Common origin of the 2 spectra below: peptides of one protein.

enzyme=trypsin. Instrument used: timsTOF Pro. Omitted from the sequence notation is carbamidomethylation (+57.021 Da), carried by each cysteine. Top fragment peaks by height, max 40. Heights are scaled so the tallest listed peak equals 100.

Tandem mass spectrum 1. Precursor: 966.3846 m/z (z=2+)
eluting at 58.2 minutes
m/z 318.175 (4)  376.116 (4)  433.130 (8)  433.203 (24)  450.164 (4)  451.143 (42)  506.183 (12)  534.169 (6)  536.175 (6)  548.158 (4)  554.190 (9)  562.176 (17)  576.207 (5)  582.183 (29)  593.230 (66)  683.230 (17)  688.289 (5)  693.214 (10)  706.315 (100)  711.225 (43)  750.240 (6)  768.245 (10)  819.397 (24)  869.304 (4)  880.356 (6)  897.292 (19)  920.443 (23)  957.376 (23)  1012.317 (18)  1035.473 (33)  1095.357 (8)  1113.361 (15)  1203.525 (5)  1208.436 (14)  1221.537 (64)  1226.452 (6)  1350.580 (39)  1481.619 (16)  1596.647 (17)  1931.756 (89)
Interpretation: DGYDMEGEDTILCDNGK - 99%
Labelled peaks:
318.175  y3 +NGK
433.203  y4 +D
593.230  y5 +C
706.315  y6 +L
819.397  y7 +I
920.443  y8 +T
1035.473  y9 +D
1221.537  y11 +GE
1350.580  y12 +E
1481.619  y13 +M
1596.647  y14 +D
880.356  y15++ +Y
451.143  b4
582.183  b5 +M
711.225  b6 +E
768.245  b7 +G
897.292  b8 +E
1012.317  b9 +D
1113.361  b10 +T
1226.452  b11 +I
576.207  y5-NH3
1203.525  y11-H2O
433.130  b4-H2O
693.214  b6-H2O
750.240  b7-H2O
1095.357  b10-H2O
1208.436  b11-H2O
554.190  a5
683.230  a6
957.376  p-H2O++
1931.756  p
376.116  internal DME

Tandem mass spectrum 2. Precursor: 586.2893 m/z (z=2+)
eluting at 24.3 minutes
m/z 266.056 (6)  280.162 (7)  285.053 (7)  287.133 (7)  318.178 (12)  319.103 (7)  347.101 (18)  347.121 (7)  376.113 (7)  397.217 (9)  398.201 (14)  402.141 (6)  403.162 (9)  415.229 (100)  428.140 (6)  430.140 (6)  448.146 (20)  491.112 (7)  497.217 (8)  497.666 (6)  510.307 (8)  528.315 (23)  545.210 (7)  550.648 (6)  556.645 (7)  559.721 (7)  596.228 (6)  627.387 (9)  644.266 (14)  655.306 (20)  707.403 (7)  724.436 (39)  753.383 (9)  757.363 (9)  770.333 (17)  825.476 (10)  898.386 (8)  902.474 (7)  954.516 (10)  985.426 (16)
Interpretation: CGETPVIPNGK - 99%
Labelled peaks:
318.178  y3 +NGK
415.229  y4 +P
528.315  y5 +I
627.387  y6 +V
724.436  y7 +P
825.476  y8 +T
954.516  y9 +E
347.101  b3 +CGE
448.146  b4 +T
545.210  b5 +P
644.266  b6 +V
757.363  b7 +I
397.217  y4-H2O
398.201  y4-NH3
707.403  y7-NH3
430.140  b4-H2O
319.103  a3

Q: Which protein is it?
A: Complement factor H (A0A8C9YDB2, Sander lucioperca).

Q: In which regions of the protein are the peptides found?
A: CGETPVIPNGK (505-515), DGYDMEGEDTILCDNGK (598-614).

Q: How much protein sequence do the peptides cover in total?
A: 28 of 887 residues; coverage 3%.